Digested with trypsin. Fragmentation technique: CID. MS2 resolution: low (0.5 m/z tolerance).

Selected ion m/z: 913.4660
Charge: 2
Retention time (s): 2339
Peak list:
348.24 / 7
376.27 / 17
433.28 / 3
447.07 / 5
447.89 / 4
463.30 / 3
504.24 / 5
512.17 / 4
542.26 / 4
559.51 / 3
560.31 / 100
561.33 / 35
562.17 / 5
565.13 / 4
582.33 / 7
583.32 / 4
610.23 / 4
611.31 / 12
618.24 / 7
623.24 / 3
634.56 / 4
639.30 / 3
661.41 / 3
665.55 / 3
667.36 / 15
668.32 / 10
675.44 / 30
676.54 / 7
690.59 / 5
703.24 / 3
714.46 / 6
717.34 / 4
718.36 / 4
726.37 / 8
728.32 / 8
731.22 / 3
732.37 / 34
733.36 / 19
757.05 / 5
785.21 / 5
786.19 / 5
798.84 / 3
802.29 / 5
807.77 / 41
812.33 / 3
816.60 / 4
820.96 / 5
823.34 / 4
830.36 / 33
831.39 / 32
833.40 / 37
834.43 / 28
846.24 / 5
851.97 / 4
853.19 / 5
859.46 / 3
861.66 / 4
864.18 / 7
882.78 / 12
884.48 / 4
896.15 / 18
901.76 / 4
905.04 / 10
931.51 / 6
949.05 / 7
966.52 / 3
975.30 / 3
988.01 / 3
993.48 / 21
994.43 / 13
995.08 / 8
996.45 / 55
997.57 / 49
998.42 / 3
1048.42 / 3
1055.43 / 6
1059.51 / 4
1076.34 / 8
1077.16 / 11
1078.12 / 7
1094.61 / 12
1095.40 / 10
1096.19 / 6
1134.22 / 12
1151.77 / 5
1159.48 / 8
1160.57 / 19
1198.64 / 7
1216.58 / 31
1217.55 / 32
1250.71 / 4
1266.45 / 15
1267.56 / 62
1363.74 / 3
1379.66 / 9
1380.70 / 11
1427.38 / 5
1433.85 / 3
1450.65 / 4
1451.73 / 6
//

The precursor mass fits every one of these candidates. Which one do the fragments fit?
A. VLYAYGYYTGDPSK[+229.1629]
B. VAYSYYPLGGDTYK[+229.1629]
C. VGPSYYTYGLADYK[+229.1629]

A fits best.

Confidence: 99%
Identified fragments: 348.24 [a3], 376.27 [y1 or b3], 463.30 [y2], 560.31 [y3], 561.33 [y3 13C], 582.33 [a5], 610.23 [b5], 639.30 [a6], 667.36 [b6], 675.44 [y4], 676.54 [y4 13C], 714.46 [y5-H2O], 732.37 [y5], 733.36 [y5 13C], 807.77 [y12^2+], 812.33 [b7-H2O], 830.36 [b7], 833.40 [y6], 993.48 [b8], 994.43 [b8 13C], 996.45 [y7], 1094.61 [b9], 1159.48 [y8], 1198.64 [y9-H2O], 1216.58 [y9], 1266.45 [b11], 1363.74 [b12], 1379.66 [y10]